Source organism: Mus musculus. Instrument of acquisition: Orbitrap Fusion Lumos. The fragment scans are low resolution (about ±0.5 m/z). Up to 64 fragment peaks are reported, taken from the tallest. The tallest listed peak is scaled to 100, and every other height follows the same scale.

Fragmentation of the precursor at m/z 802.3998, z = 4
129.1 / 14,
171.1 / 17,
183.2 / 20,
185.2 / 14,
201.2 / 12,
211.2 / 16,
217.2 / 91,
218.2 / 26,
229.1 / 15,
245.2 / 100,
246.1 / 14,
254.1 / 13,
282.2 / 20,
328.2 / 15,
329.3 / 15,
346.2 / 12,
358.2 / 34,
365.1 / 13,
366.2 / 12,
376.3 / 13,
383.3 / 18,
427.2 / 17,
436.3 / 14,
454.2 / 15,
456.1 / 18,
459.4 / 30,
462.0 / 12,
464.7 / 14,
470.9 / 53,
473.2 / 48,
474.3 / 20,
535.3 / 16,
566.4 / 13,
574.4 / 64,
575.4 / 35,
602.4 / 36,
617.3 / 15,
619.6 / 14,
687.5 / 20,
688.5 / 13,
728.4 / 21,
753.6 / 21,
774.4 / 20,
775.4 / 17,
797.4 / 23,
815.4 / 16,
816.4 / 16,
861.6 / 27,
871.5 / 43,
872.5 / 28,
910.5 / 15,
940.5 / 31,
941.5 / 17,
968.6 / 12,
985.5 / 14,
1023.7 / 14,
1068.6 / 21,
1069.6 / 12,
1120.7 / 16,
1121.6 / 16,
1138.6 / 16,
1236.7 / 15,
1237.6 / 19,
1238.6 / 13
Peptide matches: no peptide assigned